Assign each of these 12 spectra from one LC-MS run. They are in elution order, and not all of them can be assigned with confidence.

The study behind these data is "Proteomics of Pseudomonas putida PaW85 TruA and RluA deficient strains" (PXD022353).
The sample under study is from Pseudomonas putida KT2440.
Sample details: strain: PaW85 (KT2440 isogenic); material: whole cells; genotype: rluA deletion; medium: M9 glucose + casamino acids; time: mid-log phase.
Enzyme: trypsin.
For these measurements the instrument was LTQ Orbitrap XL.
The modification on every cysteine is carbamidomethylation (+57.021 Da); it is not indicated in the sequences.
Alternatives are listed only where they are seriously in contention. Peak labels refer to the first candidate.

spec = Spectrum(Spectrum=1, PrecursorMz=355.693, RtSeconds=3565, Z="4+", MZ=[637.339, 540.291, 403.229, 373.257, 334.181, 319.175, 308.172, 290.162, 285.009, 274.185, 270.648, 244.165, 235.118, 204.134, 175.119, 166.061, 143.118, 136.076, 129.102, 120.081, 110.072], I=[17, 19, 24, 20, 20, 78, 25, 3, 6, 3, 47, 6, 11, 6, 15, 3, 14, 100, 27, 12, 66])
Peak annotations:
204.13  y2
403.23  y4
540.29  y5
270.65  y5^2
637.34  y6
319.18  y6^2
308.17  b3
129.10  y1-H2O
290.16  b3-H2O
143.12  a2
235.12  int(PH)
110.07  Imm-H
136.08  Imm-Y
Best hit: GLHYQLAPHAQGK
ID confidence: 90%
Also possible: none found

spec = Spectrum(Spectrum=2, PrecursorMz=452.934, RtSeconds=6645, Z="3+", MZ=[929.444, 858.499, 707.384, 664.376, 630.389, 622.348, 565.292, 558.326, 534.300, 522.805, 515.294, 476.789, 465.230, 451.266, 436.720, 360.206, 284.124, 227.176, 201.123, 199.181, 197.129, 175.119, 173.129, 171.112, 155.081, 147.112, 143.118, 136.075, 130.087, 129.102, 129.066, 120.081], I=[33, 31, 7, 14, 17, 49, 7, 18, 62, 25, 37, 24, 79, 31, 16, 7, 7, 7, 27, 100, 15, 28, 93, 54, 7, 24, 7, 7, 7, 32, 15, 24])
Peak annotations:
147.11  y1
630.39  y6
858.50  y8
522.81  y10^2
558.33  y11^2
622.35  y13^2
171.11  b2
129.10  y1-H2O
130.09  y1-NH3
143.12  a2
Best hit: LGAASVDLGKLANK
ID confidence: 99%
Also possible: none found

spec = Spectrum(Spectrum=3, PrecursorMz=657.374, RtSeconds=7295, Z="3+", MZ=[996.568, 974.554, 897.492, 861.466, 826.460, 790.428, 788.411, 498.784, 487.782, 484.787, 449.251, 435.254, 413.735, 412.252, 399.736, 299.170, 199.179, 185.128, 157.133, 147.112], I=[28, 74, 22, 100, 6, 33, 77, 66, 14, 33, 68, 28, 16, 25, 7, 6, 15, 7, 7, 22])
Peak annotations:
147.11  y1
790.43  y7
861.47  y8
974.55  y9
487.78  y9^2
826.46  b7
413.74  b7^2
897.49  b8
449.25  b8^2
996.57  b9
498.78  b9^2
157.13  int(LA-CO)
185.13  int(LA)
Best hit: MRKPELAAVIADKADLTK
ID confidence: 90%
Also possible: none found

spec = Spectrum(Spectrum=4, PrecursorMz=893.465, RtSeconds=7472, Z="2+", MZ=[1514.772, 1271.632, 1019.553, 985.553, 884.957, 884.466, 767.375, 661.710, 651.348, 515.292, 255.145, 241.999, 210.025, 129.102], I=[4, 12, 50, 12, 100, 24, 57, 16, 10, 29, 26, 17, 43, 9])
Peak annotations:
515.29  y5
1019.55  y9
767.38  b7
1271.63  b11
1514.77  b14
255.15  y2-NH3
884.47  precursor-H2O^2
884.96  precursor-NH3^2
Best hit: RAHSVTDYLVESGVPR
ID confidence: 60%
Also possible: none of these, probability 40%

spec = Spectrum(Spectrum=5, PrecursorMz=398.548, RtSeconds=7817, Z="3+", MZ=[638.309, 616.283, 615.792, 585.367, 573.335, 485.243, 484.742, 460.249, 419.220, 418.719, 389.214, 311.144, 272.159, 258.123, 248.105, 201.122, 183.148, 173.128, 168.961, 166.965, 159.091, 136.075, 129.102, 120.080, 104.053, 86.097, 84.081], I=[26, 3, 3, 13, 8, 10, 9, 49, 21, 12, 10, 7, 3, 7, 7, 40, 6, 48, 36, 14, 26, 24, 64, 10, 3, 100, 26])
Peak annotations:
389.21  y3
460.25  y4
573.34  y5
201.12  b2
272.16  b3
129.10  y1-H2O
173.13  a2
258.12  int(AW)
84.08  Imm-K-NH3
86.10  Imm-L/I
136.08  Imm-Y
159.09  Imm-W
Best hit: TVAWYLANQK
ID confidence: 99%
Also possible: none found

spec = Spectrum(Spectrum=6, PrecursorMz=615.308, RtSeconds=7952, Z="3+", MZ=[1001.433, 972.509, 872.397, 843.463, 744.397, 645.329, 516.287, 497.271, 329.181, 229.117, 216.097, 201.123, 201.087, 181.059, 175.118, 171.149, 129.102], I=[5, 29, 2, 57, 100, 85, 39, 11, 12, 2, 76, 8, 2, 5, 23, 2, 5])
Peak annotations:
175.12  y1
516.29  y4
645.33  y5
744.40  y6
843.46  y7
972.51  y8
216.10  b2
329.18  b3
497.27  b5-H2O
201.09  int(AE)
201.12  int(IS)
229.12  int(EV)
Best hit: SQISVGDNAEVVENNLR
ID confidence: 99%
Also possible: none found

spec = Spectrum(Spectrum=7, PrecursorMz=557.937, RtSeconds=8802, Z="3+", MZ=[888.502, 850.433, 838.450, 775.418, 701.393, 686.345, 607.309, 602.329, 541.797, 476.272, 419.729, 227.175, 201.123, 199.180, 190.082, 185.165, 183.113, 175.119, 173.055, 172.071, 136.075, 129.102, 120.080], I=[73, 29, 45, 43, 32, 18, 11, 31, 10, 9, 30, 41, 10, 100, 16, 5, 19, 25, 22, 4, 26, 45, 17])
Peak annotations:
175.12  y1
602.33  y5
701.39  y6
838.45  y7
419.73  y7^2
476.27  y8^2
541.80  y9^2
607.31  y10^2
686.35  y12^2
173.06  b2
Best hit: DGQSAMMIHVLQGER
ID confidence: 99%
Also possible: none found

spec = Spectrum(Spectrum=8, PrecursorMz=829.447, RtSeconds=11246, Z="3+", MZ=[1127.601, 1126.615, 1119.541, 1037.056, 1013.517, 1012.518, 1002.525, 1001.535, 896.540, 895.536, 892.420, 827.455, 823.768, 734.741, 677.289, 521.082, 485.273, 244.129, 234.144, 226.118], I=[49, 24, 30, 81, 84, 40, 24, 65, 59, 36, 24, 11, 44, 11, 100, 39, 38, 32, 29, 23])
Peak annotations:
234.14  y2
677.29  y6
892.42  y8
1119.54  y10
1001.54  y19^2
1037.06  y20^2
485.27  b5
827.46  b9
1126.62  b12
823.77  precursor-NH3^3
244.13  int(DK)
Best hit: GIDKATAAVVAELKNLSKPCADSK
ID confidence: 90%
Also possible: none found

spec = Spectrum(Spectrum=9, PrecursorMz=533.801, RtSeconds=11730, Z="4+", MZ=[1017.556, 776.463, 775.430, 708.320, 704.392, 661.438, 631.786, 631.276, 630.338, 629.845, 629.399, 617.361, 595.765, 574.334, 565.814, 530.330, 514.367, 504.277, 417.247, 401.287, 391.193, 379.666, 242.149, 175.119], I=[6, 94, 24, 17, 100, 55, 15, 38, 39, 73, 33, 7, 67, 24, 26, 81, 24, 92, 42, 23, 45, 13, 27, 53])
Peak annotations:
175.12  y1
391.19  y3
504.28  y4
617.36  y5
704.39  y6
775.43  y7
242.15  b2
565.81  b11^2
629.85  b12^2
Best hit: IQAKDHPGVLAQVASILSER
ID confidence: 90%
Also possible: none found
Probable second peptide in the scan: AGYDFLLLR (2+, m/z 534.30): y3 401.29, y4 514.37, y5 661.44, y6 776.46

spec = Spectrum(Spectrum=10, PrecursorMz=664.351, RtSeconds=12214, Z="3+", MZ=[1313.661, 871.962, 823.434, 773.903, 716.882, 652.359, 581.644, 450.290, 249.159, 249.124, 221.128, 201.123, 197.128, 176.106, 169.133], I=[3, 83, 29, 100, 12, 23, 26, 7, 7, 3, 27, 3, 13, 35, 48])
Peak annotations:
450.29  y8^2
652.36  y12^2
716.88  y13^2
773.90  y14^2
823.43  y15^2
871.96  y16^2
581.64  y16^3
249.12  b2
221.13  a2
169.13  int(PV-CO)
197.13  int(PV)
201.12  int(SL)
Best hit: FTPVNEAMSDVVSLGLRR
ID confidence: 90%
Also possible: none found

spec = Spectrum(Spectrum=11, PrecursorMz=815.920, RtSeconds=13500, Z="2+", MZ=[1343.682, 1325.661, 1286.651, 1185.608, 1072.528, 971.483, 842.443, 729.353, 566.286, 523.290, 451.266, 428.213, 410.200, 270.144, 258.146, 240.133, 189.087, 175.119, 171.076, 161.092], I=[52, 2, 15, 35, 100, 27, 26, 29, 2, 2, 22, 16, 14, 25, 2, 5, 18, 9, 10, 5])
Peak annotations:
175.12  y1
451.27  y3
566.29  y4
729.35  y5
842.44  y6
971.48  y7
1072.53  y8
1185.61  y9
1286.65  y10
1343.68  y11
189.09  b2
1325.66  y11-H2O
171.08  b2-H2O
270.14  b3-H2O
428.21  b5-H2O
161.09  a2
240.13  int(TVG-H2O)
258.15  int(TVG)
Best hit: STVGTITEIYDYLR
ID confidence: 99%
Also possible: none found

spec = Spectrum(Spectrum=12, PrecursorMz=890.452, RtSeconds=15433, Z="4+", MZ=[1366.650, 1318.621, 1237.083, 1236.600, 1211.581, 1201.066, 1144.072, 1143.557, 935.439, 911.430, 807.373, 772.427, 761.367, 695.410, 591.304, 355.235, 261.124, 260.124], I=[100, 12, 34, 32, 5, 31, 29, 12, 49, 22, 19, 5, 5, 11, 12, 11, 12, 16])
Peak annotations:
591.30  y4
807.37  y6
935.44  y7
1237.08  y21^2
1318.62  y22^2
355.24  b3
695.41  b7-H2O
260.12  int(TSA)
Best hit: QILVTSALPYANGSIHLGHM(+15.99)LEYVQTDMWVR
ID confidence: 60%
Also possible: none of these, probability 40%